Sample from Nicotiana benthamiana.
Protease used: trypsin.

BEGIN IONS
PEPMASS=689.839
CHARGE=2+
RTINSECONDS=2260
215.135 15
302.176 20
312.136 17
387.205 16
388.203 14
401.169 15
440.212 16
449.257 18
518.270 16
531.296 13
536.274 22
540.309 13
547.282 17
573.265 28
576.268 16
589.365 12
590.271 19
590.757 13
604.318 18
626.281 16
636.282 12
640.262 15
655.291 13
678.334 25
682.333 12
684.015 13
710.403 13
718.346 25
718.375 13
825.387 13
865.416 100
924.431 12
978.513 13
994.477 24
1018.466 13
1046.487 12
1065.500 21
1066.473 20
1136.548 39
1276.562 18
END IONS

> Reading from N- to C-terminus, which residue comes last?
R (arginine).

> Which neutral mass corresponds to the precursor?
Evaluating 2 × (m/z − 1.00728) gives 1377.663 Da.

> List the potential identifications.
1. LEAAEFDEWIR - 99%

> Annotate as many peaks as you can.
{"215.135": "a2", "401.169": "int. EAAE", "718.346": "y5", "865.416": "y6", "994.477": "y7", "1065.500": "y8", "1136.548": "y9"}

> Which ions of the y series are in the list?
y5, y6, y7, y8 and y9.